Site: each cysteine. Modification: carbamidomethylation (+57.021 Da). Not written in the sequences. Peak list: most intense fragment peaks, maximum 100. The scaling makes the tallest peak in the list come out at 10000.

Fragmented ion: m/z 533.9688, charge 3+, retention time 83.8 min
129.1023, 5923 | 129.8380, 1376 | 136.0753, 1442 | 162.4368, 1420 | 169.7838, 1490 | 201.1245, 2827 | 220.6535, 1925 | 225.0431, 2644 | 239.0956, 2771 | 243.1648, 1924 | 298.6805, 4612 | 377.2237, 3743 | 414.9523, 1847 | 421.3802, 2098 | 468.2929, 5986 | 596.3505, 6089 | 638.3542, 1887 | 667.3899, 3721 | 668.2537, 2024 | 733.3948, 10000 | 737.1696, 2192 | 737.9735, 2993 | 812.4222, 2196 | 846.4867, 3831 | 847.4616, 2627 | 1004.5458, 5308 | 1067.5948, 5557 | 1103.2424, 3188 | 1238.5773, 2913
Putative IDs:
1. TRPIQASLDLQVMK | 90%
Elemental formula: C69H122N20O21S
Backbone bonds with an ion: 6 of 13
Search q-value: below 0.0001
Measured neutral mass: 1598.885 Da
Order not shown by the fragments: T1-I4, D9-Q11, V12-K14
Labelled peaks:
377.22  y_3 +VMK
733.39  y_6 +DLQ
846.49  y_7 +L
1004.55  y_9 +AS
468.29  b_4
596.35  b_5 +Q
298.68  b_5^2
667.39  b_6 +A
129.10  y_1-H2O
201.12  internal SL

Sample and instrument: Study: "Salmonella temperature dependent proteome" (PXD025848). Sample organism: Salmonella enterica subsp. enterica serovar Typhimurium str. 14028S. Recorded for this sample: strain: 14028s (NCTC 12023); genotype: wild type; material: whole cell lysate; treatment: growth temperature 20 °C; medium: LB medium. Digestion protease: trypsin. Data were collected on Q Exactive.